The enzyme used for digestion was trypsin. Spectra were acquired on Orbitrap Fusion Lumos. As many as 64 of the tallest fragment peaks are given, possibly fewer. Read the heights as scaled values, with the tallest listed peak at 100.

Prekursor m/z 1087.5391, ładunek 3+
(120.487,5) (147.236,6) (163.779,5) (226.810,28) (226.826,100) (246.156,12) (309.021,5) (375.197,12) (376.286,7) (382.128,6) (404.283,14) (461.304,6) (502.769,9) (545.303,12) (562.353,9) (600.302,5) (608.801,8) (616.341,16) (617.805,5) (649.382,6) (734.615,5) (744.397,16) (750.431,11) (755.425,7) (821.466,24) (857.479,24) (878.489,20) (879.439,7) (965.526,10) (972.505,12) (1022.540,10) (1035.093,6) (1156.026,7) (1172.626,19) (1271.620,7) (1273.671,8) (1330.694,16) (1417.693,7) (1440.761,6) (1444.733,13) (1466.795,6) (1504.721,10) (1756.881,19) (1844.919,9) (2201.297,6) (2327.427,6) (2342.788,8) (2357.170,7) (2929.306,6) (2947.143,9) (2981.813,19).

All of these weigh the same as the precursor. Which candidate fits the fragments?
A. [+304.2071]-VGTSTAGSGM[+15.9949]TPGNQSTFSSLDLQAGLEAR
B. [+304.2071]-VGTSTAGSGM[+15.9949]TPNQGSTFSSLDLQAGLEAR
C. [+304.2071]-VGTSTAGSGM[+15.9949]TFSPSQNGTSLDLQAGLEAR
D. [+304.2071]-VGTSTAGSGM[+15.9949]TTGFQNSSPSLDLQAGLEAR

Answer: C
Matched b and y ions stand at 17 for A, 17 for B, 23 for C and 17 for D.

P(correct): 0.99
Matched peaks: {"b_6+": 821.47, "y_8+": 857.48, "b_7+": 878.49, "y_17+": 1756.88, "y_11+": 1172.63, "y_13+": 1330.69, "y_7+": 744.40, "y_6+": 616.34, "b_1+": 404.28, "y_14+": 1444.73, "y_5+": 545.30, "y_2+": 246.16, "y_3+": 375.20, "y_9+": 972.51, "b_5+": 750.43, "b_8+": 965.53, "b_13+": 1504.72, "b_9+": 1022.54, "b_3+": 562.35, "y_12+": 1273.67, "b_12+": 1417.69, "a_1+": 376.29, "b_4+": 649.38, "b_2+": 461.30}